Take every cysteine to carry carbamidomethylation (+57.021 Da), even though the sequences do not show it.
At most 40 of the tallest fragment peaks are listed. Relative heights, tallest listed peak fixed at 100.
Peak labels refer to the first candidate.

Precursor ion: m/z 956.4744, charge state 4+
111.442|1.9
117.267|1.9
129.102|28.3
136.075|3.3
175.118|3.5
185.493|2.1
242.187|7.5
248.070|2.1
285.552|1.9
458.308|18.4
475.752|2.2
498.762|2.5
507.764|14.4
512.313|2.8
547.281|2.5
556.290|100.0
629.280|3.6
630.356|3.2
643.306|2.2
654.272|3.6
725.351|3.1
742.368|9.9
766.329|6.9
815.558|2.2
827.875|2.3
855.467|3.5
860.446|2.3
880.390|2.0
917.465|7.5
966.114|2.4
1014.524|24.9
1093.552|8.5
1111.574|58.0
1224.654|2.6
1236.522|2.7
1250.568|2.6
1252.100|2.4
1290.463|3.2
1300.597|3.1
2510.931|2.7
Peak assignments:
175.118: y1 +R
458.308: y4 +IGI
630.356: y6 +GD
860.446: y8 +TE
917.465: y9 +G
1014.524: y10 +P
507.764: y10 2+
1111.574: y11 +P
556.290: y11 2+
1224.654: y12 +L
242.187: b2 +IK
766.329: b14 2+
1250.568: b23 2+
742.368: y7-NH3
498.762: y10-H2O 2+
1236.522: b12-NH3
248.070: internal-SC
136.075: Imm-Y
Leading candidate: IKPGYM[Oxidation]GTAASCYDVQVIDDKGNVLPPGTEGDIGIR (90%)
Modified residues: oxidation on M6
Formula: C165H264N44O56S2
Calculated mass: 3821.8604 Da
Precursor error: +2.1 ppm
Explained intensity: 76%
Backbone bonds with an ion: 11 of 35
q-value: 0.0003
Protein match: Acyl-coenzyme A synthetase ACSM2B, mitochondrial (ACSM2B, Q68CK6)
Neutral mass: 3821.868 Da
Residues whose order the peaks leave open: I1-K2, P3-D14, V15-N23, T29-E30, G31-D32, I33-I35

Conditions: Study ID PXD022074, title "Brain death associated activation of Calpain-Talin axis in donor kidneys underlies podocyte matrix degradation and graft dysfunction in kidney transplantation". The origin of the sample is Homo sapiens. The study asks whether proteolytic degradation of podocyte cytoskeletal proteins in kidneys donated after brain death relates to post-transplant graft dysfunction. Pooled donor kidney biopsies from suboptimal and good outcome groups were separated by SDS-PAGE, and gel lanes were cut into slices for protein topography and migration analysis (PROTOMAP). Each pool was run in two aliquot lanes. The sample: run type: fraction series; material: kidney cortex biopsy, pooled; fraction: gel slice 12. Cleavage enzyme: trypsin. Spectra were acquired on Q Exactive HF.